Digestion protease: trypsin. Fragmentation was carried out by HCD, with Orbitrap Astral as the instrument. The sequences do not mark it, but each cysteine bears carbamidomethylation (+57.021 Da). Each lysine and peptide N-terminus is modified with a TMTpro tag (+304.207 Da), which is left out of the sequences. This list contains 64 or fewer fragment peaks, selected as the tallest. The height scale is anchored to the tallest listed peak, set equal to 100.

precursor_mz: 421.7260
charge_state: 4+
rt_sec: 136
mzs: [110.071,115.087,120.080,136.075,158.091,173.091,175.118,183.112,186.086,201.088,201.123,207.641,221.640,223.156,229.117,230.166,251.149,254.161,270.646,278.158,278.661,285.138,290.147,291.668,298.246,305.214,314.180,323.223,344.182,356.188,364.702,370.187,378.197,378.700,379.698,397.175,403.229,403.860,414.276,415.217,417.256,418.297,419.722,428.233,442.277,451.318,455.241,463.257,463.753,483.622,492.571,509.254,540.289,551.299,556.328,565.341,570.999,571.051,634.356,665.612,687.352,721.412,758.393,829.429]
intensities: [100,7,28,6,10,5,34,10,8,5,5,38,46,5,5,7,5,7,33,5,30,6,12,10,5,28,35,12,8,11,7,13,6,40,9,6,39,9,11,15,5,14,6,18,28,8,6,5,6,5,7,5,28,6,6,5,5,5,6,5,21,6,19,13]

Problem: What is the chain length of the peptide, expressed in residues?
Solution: Length: 12 residues.

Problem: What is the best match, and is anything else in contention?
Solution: {"HNAEVAAFHLDR": "99%"}

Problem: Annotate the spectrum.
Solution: 110.071 (immonium H), 120.080 (immonium F), 158.091 (y1-NH3), 173.091 (internal AE-CO), 175.118 (y1), 186.086 (internal NA), 201.088 (internal AE), 201.123 (internal EV-CO), 221.640 (b1²⁺), 223.156 (internal HL-CO), 229.117 (internal EV), 251.149 (internal HL), 270.646 (y4²⁺), 278.661 (b2²⁺), 290.147 (y2), 305.214 (tag ion), 314.180 (b3²⁺), 344.182 (y5²⁺), 370.187 (b4-NH3²⁺), 378.700 (b4²⁺), 379.698 (y6²⁺), 403.229 (y3), 414.276 (a1), 415.217 (y7²⁺), 419.722 (b5-NH3²⁺), 428.233 (b5²⁺), 442.277 (b1), 455.241 (b6-NH3²⁺), 463.753 (b6²⁺), 540.289 (y4), 687.352 (y5), 758.393 (y6), 829.429 (y7)

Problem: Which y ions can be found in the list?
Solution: y1, y2, y3, y4, y5, y6 and y7.

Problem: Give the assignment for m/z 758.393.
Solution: m/z 758.393, ion y6, the last 6 residues (AFHLDR), charge 1+.